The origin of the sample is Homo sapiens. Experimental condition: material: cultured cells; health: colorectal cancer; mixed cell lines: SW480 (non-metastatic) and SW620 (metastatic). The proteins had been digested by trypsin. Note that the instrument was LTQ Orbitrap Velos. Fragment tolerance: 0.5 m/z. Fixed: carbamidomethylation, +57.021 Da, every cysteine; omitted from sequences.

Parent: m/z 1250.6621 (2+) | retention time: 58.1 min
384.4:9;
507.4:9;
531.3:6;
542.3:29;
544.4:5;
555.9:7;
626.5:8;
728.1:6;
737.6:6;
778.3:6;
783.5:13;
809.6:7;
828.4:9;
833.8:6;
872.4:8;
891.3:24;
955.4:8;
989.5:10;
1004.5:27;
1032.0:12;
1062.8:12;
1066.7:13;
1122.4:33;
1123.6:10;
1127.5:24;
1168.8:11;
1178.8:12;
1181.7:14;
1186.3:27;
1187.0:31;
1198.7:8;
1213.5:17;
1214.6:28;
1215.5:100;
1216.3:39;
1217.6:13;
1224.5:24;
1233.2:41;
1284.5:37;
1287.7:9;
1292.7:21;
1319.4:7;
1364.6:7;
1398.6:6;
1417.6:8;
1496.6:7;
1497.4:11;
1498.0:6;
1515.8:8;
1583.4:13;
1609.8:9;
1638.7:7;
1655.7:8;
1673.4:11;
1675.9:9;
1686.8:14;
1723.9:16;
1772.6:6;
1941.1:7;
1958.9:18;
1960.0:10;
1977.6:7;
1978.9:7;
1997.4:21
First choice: KKGLDWVKEEAPDILCLQETK
Probability: 99%
PTMs: only the fixed ones; Molecular formula: C111H182N28O35S; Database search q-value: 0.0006; Protein match: DNA repair nuclease/redox regulator APEX1 (APEX1, P27695); Taxon: Homo sapiens; Precursor neutral mass: 2499.310 Da
Explained peaks: [(778.3, "y6"), (891.3, "y7"), (1004.5, "y8"), (1287.7, "y11"), (1673.4, "y14"), (1772.6, "y15"), (1958.9, "y16"), (1122.4, "y19(2+)"), (1187.0, "y20(2+)"), (542.3, "b5"), (728.1, "b6"), (955.4, "b8"), (1213.5, "b10"), (1284.5, "b11"), (1496.6, "b13"), (1609.8, "b14"), (1398.6, "y12-H2O"), (1655.7, "y14-H2O"), (828.4, "y14-H2O(2+)"), (1364.6, "b12-NH3"), (1960.0, "y16 iso1")]